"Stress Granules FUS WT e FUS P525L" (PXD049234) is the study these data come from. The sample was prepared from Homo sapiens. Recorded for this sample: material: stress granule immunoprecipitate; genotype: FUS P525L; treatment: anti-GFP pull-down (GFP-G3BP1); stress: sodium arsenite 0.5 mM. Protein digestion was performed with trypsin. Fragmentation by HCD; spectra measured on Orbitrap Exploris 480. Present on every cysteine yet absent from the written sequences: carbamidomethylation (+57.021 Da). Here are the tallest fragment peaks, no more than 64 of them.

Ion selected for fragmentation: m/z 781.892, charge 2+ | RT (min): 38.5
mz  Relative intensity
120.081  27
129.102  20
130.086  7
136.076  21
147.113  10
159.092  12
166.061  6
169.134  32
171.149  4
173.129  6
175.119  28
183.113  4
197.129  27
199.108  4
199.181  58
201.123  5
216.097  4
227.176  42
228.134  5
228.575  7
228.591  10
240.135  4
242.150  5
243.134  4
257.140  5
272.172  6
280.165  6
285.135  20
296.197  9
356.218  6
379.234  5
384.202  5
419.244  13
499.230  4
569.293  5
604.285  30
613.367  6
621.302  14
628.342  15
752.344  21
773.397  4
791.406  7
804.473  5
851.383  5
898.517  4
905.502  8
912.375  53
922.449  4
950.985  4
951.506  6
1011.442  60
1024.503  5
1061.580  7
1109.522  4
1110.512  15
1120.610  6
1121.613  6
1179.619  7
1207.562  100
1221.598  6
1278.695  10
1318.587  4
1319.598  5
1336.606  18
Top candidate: LLEPVVCMSDMLR, 0.99
Chemical formula: C66H115N17O20S3
Explained intensity: 62%
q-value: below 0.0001
Species: Homo sapiens
Neutral mass: 1561.769 Da
Order taken from the database: S9-D10, M11-L12
Interpreted peaks: 175.119 y1, 419.244 y3, 621.302 y5, 752.344 y6, 912.375 y7, 1011.442 y8, 1110.512 y9, 1207.562 y10, 604.285 y10(2+), 1336.606 y11, 227.176 b2, 356.218 b3, 1318.587 y11-H2O, 199.181 a2, 169.134 int(PV-CO), 197.129 int(PV), 243.134 int(LE), 296.197 int(PVV), 1319.598 y11-H2O iso1